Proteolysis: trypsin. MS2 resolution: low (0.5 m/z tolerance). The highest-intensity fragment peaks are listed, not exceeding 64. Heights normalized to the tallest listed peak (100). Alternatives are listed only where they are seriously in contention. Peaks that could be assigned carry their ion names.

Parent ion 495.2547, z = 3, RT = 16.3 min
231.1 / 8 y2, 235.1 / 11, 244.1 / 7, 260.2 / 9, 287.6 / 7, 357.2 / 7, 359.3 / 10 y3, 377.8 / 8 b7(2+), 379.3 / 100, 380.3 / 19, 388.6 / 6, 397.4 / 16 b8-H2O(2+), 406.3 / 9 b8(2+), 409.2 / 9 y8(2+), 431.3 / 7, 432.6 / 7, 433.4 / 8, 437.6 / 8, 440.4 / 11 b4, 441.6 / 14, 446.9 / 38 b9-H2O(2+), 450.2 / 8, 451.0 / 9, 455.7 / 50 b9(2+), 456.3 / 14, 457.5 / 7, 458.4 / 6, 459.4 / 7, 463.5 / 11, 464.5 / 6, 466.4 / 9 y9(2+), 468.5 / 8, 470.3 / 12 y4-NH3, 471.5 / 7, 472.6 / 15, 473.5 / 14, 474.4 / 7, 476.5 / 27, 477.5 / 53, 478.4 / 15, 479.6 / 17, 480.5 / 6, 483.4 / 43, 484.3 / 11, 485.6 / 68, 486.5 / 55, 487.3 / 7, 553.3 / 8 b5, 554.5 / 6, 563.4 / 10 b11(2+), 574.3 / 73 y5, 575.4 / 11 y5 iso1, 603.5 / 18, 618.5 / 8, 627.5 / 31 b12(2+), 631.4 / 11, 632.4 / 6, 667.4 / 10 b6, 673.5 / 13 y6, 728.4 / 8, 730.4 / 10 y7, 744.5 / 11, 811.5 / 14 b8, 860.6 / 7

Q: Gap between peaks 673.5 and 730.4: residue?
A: The difference is 56.9, which corresponds to glycine (G), residue mass 57.0.

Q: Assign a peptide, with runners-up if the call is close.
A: RDPALNSGVSQKPD (almost certain)